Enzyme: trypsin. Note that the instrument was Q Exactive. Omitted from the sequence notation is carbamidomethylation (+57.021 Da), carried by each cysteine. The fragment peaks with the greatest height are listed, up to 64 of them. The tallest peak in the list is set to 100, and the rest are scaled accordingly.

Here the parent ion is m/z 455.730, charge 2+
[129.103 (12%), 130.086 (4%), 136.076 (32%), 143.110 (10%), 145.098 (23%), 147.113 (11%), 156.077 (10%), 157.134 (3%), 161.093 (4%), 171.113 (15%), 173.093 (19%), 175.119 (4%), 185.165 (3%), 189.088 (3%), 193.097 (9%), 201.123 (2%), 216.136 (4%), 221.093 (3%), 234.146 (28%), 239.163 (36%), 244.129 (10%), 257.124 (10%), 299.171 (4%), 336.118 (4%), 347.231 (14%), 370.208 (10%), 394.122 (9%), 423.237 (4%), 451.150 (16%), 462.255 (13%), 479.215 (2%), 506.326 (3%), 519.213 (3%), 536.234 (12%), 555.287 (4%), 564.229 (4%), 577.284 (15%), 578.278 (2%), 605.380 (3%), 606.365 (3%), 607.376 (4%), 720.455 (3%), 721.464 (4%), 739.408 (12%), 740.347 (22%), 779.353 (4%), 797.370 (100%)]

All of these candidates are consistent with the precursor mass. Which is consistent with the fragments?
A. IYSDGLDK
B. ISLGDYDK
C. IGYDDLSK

Option C, IGYDDLSK. Count of matched b and y ions: 4 for A, 3 for B and 9 for C.

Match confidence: 0.99
Fragment annotation: 129.10 -> y1-H2O, 130.09 -> y1-NH3, 136.08 -> Y immonium, 147.11 -> y1, 171.11 -> b2, 193.10 -> int GY-CO, 201.12 -> int LS, 216.14 -> y2-H2O, 221.09 -> int GY, 234.15 -> y2, 336.12 -> int GYD, 347.23 -> y3, 451.15 -> int GYDD, 462.26 -> y4, 536.23 -> a5, 564.23 -> b5, 577.28 -> y5, 740.35 -> y6, 779.35 -> y7-H2O, 797.37 -> y7